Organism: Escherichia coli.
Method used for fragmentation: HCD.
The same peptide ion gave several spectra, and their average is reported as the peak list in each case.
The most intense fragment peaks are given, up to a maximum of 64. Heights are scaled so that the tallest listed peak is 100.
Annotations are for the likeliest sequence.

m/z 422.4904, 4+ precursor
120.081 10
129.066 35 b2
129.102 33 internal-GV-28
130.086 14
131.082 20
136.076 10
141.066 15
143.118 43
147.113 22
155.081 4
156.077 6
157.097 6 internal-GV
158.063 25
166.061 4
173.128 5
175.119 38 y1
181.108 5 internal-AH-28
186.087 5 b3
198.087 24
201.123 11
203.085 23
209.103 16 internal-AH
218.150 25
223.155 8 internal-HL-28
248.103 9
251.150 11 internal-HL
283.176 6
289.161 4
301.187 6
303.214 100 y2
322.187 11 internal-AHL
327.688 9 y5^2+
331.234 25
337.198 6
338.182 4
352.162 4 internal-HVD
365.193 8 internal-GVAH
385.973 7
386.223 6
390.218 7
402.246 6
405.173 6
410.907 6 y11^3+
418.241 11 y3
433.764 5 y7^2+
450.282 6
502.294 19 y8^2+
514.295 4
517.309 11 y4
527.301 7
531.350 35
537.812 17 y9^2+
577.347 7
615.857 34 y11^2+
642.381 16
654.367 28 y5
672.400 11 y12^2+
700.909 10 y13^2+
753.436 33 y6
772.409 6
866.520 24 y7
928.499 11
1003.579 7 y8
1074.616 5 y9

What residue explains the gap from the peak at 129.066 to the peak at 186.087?
A gap of 57.021 fits glycine (G), residue mass 57.021.

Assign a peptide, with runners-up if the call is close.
{"GAGTGLGVAHLVHVDKR": "99%"}

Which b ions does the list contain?
b2 and b3.

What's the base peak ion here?
Ion: y2. m/z: 303.214. Corresponds to the last 2 residues (KR), charge 1+.

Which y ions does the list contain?
y1, y2, y3, y4, y5, y6, y7, y8, y9, y11, y12 and y13.